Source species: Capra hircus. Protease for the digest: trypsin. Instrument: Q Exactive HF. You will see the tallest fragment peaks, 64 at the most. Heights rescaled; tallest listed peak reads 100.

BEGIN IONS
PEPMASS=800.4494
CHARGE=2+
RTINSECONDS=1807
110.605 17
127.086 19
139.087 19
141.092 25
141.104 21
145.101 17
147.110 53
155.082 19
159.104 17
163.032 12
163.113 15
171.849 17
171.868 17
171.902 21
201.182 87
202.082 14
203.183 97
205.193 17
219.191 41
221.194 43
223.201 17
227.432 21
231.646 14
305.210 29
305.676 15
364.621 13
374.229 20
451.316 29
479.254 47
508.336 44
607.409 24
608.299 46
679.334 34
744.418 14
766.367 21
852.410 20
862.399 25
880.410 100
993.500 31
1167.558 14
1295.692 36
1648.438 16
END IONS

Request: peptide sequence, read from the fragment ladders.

Converting the precursor at m/z 800.4494 (2+) to neutral mass gives 1598.884 Da.

Take water plus a proton (19.018) as the start and read the y series from the C-terminus:
y1 451.316: +432.298 = K(+304.21)
y2 508.336: +57.020 = G
y3 607.409: +99.073 = V
From: last y ion; to: whole peptide (MH+); difference: 992.48 = a gap, not read here

b ions read from the N-terminal end; the starting point is a proton (1.007):
b ion 479.254: +478.247 = a gap, not read here
b ion 608.299: +129.045 = E
b ion 679.334: +71.035 = A
b ion 766.367: +87.033 = S
b ion 880.410: +114.043 = N
b ion 993.500: +113.090 = L/I
What is left from the last b ion to MH+ less water: 588.38 = a gap, not read here

Putting the steps together: <478.247>EASNLVGK[iTRAQ8plex]. This is not a full sequence. L stands for leucine or isoleucine, which have the same mass.

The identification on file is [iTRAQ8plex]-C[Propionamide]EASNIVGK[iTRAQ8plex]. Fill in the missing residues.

[iTRAQ8plex]-C[Propionamide] accounts for the 478.247 gap (calc. 478.252).
The whole peptide comes to 1598.891 Da, against 1598.884 measured.

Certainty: 90%
Fragment annotation:
| m/z | ion |
|---|---|
| 305.210 | cleaved tag |
| 451.316 | y1 |
| 479.254 | b1 |
| 508.336 | y2 |
| 607.409 | y3 |
| 608.299 | b2 |
| 679.334 | b3 |
| 766.367 | b4 |
| 852.410 | a5 |
| 862.399 | b5-H2O |
| 880.410 | b5 |
| 993.500 | b6 |